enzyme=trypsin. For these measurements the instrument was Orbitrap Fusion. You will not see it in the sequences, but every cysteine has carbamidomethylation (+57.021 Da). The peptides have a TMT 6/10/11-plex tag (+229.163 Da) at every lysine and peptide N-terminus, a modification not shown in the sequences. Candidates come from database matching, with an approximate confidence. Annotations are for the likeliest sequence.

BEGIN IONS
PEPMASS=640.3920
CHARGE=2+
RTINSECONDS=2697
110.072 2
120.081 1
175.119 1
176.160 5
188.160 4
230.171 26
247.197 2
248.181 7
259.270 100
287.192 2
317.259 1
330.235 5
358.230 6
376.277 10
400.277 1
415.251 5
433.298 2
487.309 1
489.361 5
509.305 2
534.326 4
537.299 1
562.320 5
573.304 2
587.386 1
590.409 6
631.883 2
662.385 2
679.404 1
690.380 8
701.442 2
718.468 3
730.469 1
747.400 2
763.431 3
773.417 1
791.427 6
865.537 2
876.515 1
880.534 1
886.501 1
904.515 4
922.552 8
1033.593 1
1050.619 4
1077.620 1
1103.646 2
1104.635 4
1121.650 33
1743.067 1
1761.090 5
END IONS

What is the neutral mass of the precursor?
Applying (m/z − 1.00728) × 2 yields 1278.769 Da.

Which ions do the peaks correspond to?
120.081 imm. F | 230.171 intact tag | 330.235 a1 | 358.230 b1 | 376.277 y1 | 415.251 b2 | 489.361 y2 | 534.326 a3 | 562.320 b3 | 590.409 y3 | 631.883 p-NH3^2+ | 662.385 a4 | 690.380 b4 | 701.442 y4-NH3 | 718.468 y4 | 763.431 a5 | 773.417 b5-H2O | 791.427 b5 | 865.537 y5 | 876.515 a6 | 886.501 b6-H2O | 904.515 b6 | 922.552 y6

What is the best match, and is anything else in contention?
QGFQTLK
Confidence in the match: 0.99
Other possibilities: none close

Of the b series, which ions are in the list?
b1, b2, b3, b4, b5 and b6.

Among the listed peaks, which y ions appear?
y1, y2, y3, y4, y5 and y6.

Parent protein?
L-Ala-D/L-Glu epimerase (ykfB, O34508), residues 154 to 160.

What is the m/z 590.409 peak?
The ion y3 accounts for m/z 590.409: the last 3 residues (TLK), charge 1+.